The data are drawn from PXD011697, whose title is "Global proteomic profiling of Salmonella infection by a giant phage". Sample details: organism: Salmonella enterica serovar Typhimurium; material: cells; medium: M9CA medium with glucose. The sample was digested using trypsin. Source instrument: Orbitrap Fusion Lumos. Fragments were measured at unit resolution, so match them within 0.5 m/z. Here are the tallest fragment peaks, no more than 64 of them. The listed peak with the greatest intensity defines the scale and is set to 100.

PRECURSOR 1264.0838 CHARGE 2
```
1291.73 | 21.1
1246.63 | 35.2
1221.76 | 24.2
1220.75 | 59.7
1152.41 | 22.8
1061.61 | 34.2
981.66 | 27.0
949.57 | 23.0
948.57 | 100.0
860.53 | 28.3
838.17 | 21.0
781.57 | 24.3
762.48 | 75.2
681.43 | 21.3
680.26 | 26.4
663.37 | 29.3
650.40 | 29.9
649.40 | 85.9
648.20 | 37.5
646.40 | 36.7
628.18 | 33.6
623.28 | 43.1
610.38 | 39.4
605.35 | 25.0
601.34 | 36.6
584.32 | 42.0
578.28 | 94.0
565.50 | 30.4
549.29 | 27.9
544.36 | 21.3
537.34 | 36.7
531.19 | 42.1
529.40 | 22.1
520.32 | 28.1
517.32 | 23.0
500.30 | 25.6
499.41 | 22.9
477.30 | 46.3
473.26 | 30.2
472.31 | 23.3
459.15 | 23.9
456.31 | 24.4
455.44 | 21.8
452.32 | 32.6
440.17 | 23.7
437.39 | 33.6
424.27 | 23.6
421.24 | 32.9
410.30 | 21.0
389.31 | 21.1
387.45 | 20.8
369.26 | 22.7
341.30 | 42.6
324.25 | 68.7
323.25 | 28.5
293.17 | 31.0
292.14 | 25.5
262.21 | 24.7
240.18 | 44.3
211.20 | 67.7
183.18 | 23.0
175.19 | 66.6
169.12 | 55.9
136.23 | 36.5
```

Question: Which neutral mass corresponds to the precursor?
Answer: 2526.153 Da. Working: subtract the proton mass 1.00728 from the m/z, then multiply by 2.

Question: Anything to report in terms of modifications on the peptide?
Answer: No, there is none to report.

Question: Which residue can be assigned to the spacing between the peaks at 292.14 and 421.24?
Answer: Gap 129.10: glutamate (E), residue mass 129.04.

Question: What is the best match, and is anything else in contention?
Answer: GAYEMAWSQQENALWLATSQSR (confidence 99%)

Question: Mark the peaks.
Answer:
m/z 136.23: imm(Y)
m/z 175.19: y1
m/z 262.21: y2
m/z 292.14: b3
m/z 421.24: b4
m/z 477.30: y4
m/z 578.28: y5
m/z 605.35: b6-H2O
m/z 623.28: b6
m/z 649.40: y6
m/z 650.40: y6 isotope
m/z 762.48: y7
m/z 948.57: y8
m/z 949.57: y8 isotope
m/z 1061.61: y9
m/z 1152.41: b10
m/z 1246.63: y11

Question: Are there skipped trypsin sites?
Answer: Count: 0.